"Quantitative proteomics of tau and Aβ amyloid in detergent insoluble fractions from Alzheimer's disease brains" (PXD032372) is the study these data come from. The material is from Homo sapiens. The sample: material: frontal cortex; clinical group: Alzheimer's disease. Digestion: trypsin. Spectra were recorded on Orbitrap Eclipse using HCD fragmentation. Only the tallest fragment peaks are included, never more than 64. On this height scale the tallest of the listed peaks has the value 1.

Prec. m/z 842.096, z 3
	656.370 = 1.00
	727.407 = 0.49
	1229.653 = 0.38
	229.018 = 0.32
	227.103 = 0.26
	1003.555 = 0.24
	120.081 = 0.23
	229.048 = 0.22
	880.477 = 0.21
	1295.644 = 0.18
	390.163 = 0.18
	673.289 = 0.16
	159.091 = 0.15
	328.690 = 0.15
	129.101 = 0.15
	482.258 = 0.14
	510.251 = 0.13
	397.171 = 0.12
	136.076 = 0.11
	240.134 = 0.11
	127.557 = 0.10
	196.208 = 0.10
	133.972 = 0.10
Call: LEN[Ammonia-loss]GLIKEPC[Carbamidomethyl]GTPEYLAPEVVGR (long shot, 35%)
Fragment annotation:
136.076 → imm(Y)
227.103 → internal EP
328.690 → y6^2
390.163 → internal PEY
397.171 → b4
482.258 → a5
510.251 → b5
656.370 → y6
727.407 → y7
880.477 → b8
1003.555 → y9
1229.653 → y11